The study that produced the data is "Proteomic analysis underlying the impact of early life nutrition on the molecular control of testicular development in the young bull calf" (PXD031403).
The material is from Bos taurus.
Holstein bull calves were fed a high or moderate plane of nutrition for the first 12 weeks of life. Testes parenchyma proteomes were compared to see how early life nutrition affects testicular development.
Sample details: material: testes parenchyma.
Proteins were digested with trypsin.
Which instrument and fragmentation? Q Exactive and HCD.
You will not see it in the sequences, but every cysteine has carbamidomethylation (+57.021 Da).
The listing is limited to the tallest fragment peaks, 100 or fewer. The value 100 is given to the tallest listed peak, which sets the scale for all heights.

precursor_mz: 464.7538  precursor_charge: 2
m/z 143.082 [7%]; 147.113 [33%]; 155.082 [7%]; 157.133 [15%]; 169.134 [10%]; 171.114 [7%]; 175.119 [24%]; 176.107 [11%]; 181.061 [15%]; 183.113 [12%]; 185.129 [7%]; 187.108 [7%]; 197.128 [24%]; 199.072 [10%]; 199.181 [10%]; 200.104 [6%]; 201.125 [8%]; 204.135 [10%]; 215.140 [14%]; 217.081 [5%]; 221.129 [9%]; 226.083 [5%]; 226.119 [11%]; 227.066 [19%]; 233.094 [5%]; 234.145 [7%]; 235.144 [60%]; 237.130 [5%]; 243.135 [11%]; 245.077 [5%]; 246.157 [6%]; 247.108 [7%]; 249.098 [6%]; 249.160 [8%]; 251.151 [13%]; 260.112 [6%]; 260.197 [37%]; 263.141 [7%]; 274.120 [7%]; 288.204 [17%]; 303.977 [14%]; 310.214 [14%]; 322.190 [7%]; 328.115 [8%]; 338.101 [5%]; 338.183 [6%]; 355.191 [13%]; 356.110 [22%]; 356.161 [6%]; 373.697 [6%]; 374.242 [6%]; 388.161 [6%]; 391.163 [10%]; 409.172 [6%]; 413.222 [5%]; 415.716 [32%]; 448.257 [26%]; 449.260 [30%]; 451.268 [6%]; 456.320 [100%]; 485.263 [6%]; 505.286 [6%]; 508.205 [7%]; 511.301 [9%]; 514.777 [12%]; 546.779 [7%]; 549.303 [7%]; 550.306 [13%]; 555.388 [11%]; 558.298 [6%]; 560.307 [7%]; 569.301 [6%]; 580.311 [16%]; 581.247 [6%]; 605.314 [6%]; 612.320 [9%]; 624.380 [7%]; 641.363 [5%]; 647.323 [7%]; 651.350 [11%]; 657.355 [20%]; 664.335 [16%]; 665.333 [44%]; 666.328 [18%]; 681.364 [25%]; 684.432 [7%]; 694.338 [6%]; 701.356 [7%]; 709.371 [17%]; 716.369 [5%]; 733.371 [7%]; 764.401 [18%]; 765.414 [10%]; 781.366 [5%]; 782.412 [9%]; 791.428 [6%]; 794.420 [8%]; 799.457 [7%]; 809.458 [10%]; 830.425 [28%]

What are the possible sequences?
EDEVPVLK
Estimated confidence: 0.99
Also possible: n/a

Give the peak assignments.
147.113 → y1
217.081 → a2
227.066 → b2-H2O
245.077 → b2
260.197 → y2
356.110 → b3-H2O
456.320 → y4
555.388 → y5
684.432 → y6
799.457 → y7

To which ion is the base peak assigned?
Ion: y4. m/z: 456.320. Corresponds to the last 4 residues (PVLK), charge 1+.

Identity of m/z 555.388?
The signal at m/z 555.388 is annotated y5: the last 5 residues (VPVLK), charge 1+.

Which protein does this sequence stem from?
Eukaryotic translation initiation factor 5B (EIF5B, F1N6Y7), residues 952 to 959.

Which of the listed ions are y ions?
y1, y2, y4, y5, y6 and y7.